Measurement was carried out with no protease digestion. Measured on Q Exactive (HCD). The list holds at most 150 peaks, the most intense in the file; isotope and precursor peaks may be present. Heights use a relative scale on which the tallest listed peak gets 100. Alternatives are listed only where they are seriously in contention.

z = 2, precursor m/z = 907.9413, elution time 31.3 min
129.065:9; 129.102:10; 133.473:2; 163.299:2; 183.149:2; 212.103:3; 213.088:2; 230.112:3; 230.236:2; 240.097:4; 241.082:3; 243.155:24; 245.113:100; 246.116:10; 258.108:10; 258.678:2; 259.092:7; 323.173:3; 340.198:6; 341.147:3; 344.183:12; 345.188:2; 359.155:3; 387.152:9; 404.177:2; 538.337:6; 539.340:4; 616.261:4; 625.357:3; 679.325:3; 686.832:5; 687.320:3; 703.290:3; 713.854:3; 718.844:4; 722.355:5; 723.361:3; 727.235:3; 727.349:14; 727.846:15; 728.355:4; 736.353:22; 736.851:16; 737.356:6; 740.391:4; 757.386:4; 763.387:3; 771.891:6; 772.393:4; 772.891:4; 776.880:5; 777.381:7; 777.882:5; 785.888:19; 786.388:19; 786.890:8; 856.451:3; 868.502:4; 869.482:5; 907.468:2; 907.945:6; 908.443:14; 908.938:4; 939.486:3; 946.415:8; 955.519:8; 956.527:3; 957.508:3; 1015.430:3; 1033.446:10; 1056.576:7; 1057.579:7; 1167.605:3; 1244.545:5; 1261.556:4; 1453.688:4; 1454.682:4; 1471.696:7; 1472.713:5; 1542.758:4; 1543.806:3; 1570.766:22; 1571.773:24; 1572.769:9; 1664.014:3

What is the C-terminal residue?
E, that is, glutamate.

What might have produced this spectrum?
* GAEEQTSKDSPNKVVPE	99%

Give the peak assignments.
129.065 (b2), 212.103 (internal PN), 230.112 (a3), 240.097 (b3-H2O), 241.082 (internal EE-H2O), 245.113 (y2), 246.116 (y2 M+1), 258.108 (b3), 259.092 (internal EE), 340.198 (internal PNK), 344.183 (y3), 345.188 (y3 M+1), 359.155 (a4), 387.152 (b4), 538.337 (internal PNKVV), 539.340 (internal PNKVV M+1), 616.261 (b6), 686.832 (b13++), 703.290 (b7), 727.349 (b14-H2O++), 727.846 (b14-NH3++), 736.353 (b14++), 736.851 (b14++ M+1), 737.356 (b14++ M+2), 776.880 (b15-H2O++), 777.381 (b15-NH3++), 777.882 (b15-NH3++ M+1), 785.888 (b15++), 786.388 (b15++ M+1), 786.890 (b15++ M+2), 869.482 (y8), 907.945 (precursor++), 946.415 (b9), 1015.430 (b10-H2O), 1033.446 (b10), 1244.545 (b12), 1453.688 (b14-H2O), 1454.682 (b14-NH3), 1471.696 (b14), 1570.766 (b15), 1571.773 (b15 M+1), 1572.769 (b15 M+2)

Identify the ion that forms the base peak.
m/z 245.113: y2, the last 2 residues (PE), charge 1+.

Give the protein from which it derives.
Trans-Golgi network integral membrane protein 2 (TGOLN2, O43493), residues 239 to 255.

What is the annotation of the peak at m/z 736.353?
The m/z 736.353 peak is b14++, meaning the first 14 residues (GAEEQTSKDSPNKV), charge 2+.

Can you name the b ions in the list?
b2, b3, b4, b6, b7, b9, b10, b12, b13, b14 and b15.